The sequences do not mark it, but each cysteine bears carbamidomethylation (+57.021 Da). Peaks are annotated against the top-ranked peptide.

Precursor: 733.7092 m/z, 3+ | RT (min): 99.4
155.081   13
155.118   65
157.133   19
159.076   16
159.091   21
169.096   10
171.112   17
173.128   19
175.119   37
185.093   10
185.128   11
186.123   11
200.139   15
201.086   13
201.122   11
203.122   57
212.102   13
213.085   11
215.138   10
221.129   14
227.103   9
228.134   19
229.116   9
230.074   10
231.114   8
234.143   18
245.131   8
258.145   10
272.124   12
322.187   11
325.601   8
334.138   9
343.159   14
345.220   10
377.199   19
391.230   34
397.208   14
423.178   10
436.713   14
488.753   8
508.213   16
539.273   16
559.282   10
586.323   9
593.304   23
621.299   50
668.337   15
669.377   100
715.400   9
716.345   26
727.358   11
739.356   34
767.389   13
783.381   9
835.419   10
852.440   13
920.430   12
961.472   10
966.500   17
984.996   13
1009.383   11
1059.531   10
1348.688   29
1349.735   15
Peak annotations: 234.143: y2 +SK | 397.208: y3 +Y | 539.273: y5 +AA | 668.337: y6 +E | 739.356: y7 +A | 852.440: y8 +I | 966.500: y9 +N | 1348.688: y13 | 984.996: y19(2+) | 231.114: b2 +VM | 835.419: y8-NH3 | 203.122: a2 | 272.124: int AEA | 343.159: int AEAA | 508.213: int PGTDH
Putative peptide: VMPGTDHLPATLNIAEAAYSK
Estimated confidence: highly likely, 90%
Calculated monoisotopic mass: 2198.1042 Da
Mass error: +0.7 ppm
Backbone bonds with an ion: 9 of 20
Protein match: Beta-alanine-pyruvate aminotransferase (aptA, Q1LRY5)
Position in protein: 171-191
Taxon: Cupriavidus metallidurans

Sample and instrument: Sample organism: Cupriavidus metallidurans CH34. Conditions of this sample: medium: Tris-buffered mineral salt medium with sodium gluconate. Protease for the digest: trypsin. Precursors were fragmented using HCD; instrument: Orbitrap Exploris 480.